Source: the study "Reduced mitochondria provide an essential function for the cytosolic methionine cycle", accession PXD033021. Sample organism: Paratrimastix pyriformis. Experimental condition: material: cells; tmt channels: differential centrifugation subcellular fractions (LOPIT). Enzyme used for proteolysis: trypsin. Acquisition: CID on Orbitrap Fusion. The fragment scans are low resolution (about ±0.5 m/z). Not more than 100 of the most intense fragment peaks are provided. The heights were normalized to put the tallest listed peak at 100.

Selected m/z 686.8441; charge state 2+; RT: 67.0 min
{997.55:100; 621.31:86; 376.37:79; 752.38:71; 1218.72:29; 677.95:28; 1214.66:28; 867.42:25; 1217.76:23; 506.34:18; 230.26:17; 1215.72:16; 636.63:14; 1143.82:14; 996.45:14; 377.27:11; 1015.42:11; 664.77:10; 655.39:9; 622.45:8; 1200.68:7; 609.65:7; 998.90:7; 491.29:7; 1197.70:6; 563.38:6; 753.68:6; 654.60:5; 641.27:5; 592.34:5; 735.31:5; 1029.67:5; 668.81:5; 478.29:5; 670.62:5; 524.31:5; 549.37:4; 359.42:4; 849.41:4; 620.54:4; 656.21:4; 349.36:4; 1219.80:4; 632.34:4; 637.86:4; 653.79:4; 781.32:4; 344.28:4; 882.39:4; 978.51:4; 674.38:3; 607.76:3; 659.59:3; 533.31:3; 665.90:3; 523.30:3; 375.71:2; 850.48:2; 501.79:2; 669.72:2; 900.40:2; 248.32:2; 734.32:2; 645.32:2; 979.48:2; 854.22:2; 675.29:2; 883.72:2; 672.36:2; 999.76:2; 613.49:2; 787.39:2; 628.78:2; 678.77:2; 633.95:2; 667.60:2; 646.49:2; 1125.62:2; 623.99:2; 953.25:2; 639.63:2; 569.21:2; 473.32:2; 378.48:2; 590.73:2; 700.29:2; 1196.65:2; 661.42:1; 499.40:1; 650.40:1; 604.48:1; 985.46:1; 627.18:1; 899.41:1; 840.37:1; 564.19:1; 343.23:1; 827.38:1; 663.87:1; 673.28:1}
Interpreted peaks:
y1: 376.37
y2: 491.29
y3: 592.34
y4: 752.38
y5: 867.42
y6: 996.45
b1: 377.27
b2: 506.34
b3: 621.31
b4: 781.32
b5: 882.39
b6: 997.55
y4-H2O: 734.32
y4-NH3: 735.31
y5-H2O: 849.41
y6-H2O: 978.51
a1: 349.36
a2: 478.29
precursor-H2O(2+): 677.95
b3 isotope: 622.45
Putative peptide: [TMT6plex]-FQ[Deamidated]DC[Carbamidomethyl]TDK[TMT6plex] 99%
Modified residues: a TMT 6/10/11-plex tag on the N-terminus, deamidation on Q2, carbamidomethylation on C4 and a TMT 6/10/11-plex tag on K7
Formula: C53[13C]8H95N11[15N]2O20S
Calculated monoisotopic mass: 1371.6746 Da
Precursor mass error: -0.7 ppm
Intensity explained: 57%
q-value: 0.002
Organism: Paratrimastix pyriformis
Precursor neutral mass: 1371.674 Da
Stretches of unproven order: none